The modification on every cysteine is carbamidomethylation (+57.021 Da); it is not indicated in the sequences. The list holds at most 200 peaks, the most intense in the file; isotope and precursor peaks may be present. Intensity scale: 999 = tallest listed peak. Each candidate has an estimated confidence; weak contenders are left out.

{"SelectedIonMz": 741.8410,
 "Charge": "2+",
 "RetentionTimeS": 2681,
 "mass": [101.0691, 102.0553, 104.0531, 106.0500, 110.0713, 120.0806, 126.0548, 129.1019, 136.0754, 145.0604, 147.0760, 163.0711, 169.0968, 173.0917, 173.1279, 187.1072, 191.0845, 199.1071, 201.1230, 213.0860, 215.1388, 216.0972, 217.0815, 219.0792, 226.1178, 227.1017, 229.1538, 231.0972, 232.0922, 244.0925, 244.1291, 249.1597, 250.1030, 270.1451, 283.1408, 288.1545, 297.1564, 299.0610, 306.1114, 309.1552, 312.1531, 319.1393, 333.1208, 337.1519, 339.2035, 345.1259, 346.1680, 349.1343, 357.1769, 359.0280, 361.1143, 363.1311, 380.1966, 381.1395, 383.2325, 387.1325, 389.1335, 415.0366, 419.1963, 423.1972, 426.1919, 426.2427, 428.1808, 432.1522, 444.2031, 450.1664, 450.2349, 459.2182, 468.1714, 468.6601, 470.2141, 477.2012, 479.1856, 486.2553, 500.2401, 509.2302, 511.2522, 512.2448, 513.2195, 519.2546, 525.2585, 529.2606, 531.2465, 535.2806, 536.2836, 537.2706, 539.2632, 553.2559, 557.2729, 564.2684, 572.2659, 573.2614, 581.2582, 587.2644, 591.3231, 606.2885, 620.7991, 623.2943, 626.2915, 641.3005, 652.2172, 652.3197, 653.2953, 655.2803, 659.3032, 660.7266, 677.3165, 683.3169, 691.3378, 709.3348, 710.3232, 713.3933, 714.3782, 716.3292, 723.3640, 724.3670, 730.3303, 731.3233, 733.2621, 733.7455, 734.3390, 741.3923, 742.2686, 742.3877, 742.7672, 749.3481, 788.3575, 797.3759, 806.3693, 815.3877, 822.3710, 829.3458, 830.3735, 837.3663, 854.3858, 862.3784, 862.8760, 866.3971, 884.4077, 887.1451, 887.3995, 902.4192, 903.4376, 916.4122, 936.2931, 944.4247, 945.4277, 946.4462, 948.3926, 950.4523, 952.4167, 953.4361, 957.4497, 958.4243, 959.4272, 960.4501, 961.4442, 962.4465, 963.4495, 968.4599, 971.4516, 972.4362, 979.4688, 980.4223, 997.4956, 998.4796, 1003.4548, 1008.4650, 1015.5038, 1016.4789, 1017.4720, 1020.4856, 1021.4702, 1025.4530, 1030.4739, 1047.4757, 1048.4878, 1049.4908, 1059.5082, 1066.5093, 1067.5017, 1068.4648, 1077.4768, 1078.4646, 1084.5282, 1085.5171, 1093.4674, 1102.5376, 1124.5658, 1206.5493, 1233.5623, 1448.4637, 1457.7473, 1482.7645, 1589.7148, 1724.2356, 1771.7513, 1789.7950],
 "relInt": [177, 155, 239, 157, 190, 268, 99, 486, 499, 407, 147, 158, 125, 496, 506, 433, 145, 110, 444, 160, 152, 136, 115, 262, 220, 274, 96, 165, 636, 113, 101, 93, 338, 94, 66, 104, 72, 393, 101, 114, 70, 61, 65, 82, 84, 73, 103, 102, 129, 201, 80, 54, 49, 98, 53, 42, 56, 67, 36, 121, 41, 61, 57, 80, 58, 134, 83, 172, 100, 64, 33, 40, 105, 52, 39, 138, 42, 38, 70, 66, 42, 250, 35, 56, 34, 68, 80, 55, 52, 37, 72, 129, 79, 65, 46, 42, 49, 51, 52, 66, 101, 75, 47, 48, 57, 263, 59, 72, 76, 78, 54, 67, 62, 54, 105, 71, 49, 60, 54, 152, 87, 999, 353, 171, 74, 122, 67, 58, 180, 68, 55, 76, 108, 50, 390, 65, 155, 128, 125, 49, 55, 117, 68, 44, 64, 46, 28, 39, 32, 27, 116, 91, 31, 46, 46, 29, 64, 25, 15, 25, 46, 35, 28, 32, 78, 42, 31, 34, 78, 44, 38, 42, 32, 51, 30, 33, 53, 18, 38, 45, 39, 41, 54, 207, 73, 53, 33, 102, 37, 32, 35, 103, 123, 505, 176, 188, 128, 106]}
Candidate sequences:
1. SLSSSSQGPALSMSGS 99%
Theoretical neutral mass: 1481.6668 Da | Precursor error: +0.4 ppm | Share of listed intensity explained: 25% | Species: Mus musculus | Residues whose order the peaks leave open: S1-L2, S4-Q7, P9-A10
Fragment matches: 104.0531 immonium M | 106.0500 y1 | 145.0604 y2-H2O | 163.0711 y2 | 173.1279 a2 | 201.1230 b2 | 226.1178 int GPA | 232.0922 y3-H2O | 250.1030 y3 | 270.1451 b3-H2O | 283.1408 int QGP | 288.1545 b3 | 306.1114 int SMS | 339.2035 int GPAL | 349.1343 int SSSS | 357.1769 b4-H2O | 363.1311 y4-H2O | 381.1395 y4 | 419.1963 int LSMS | 444.2031 b5-H2O | 450.1664 y5-H2O | 468.1714 y5 | 581.2582 y6 | 659.3032 b7-H2O | 749.3481 y8 | 788.3575 y9-H2O | 806.3693 y9 | 884.4077 b10-H2O | 902.4192 b10 | 916.4122 y10-H2O | 997.4956 b11-H2O | 998.4796 b11-NH3 | 1003.4548 y11-H2O | 1015.5038 b11 | 1084.5282 b12-H2O | 1085.5171 b12-NH3 | 1102.5376 b12

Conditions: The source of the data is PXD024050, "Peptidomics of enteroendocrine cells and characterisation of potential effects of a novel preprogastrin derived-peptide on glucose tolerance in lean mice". The sample was taken from Mus musculus. No enzymatic digestion preceded the measurement of these peptides. These spectra were measured on Q Exactive.